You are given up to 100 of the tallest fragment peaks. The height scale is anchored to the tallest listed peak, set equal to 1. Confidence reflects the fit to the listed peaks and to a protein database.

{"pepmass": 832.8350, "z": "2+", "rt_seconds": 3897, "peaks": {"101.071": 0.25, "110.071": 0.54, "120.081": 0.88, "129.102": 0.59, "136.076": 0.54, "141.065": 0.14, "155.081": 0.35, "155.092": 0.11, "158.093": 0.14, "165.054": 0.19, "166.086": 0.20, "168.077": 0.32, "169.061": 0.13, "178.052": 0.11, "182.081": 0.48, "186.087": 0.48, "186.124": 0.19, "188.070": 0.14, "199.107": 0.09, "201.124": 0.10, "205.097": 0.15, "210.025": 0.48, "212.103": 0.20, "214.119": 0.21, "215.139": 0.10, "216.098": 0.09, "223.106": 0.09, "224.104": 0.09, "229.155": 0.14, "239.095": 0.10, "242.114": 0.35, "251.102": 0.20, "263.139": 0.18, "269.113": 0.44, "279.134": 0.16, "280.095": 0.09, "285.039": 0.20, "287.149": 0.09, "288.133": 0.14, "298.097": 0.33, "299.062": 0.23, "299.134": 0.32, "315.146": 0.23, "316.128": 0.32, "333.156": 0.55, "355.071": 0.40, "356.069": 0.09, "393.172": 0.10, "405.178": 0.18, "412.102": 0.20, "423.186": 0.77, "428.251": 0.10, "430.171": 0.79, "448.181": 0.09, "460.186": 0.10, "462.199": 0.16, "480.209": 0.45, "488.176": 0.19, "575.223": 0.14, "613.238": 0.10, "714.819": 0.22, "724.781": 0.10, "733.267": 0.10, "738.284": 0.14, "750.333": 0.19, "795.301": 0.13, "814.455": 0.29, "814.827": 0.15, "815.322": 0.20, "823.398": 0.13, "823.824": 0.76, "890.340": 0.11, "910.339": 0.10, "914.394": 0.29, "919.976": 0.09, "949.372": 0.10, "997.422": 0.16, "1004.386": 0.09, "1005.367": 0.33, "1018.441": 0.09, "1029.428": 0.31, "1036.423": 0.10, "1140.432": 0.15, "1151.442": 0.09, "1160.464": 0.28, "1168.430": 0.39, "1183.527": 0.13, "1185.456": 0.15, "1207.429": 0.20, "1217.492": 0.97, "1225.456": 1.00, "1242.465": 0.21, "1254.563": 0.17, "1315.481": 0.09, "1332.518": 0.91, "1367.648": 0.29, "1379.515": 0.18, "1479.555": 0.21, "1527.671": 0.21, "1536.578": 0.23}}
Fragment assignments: 182.081 -> y1, 269.113 -> y2, 423.186 -> y4, 480.209 -> y5, 914.394 -> y8, 1029.428 -> y9, 1160.464 -> y10, 1217.492 -> y11, 1332.518 -> y12, 1536.578 -> y14, 186.087 -> b2, 333.156 -> b3, 448.181 -> b4, 1185.456 -> b10, 1242.465 -> b11, 251.102 -> y2-H2O, 405.178 -> y4-H2O, 462.199 -> y5-H2O, 1315.481 -> y12-NH3, 168.077 -> b2-H2O, 169.061 -> b2-NH3, 315.146 -> b3-H2O, 316.128 -> b3-NH3, 430.171 -> b4-H2O, 488.176 -> b5-NH3, 733.267 -> b7-H2O, 890.340 -> b8-NH3, 1004.386 -> b9-H2O, 1005.367 -> b9-NH3, 1168.430 -> b10-NH3, 1225.456 -> b11-NH3, 613.238 -> b11-NH3²⁺, 1379.515 -> b13-NH3, 101.071 -> a1, 158.093 -> a2, 823.824 -> p-H2O²⁺, 155.081 -> internal-GP, 205.097 -> internal-GF, 212.103 -> internal-GPG, 224.104 -> internal-PGS-H2O, 242.114 -> internal-PGS, 299.134 -> internal-GPGS, 120.081 -> immonium F, 136.076 -> immonium Y
Best hit: QGFN[+0.9840]GMDRDYGPGSY, 99%
Elemental formula: C71H97N19O26S
Calculated mass: 1663.6573 Da
Mass error: -1.1 ppm
Matched intensity: 61%
Cleavages seen: 11 of 14
Protein: DBIRD complex subunit ZNF326 (ZNF326, Q5BKZ1)
Measured neutral mass: 1663.655 Da

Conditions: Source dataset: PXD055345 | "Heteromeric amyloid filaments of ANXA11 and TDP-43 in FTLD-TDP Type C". Species sampled: Homo sapiens. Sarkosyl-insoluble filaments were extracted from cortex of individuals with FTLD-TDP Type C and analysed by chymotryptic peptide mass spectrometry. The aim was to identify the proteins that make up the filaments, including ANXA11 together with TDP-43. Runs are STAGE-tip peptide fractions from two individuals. Recorded for this sample: material: prefrontal cortex, sarkosyl-insoluble filament extract; clinical group: FTLD-TDP type C; extract: sarkosyl-insoluble, chymotrypsin digest; fraction: 2. Protease used: chymotrypsin. Instrument: Q Exactive Plus, HCD.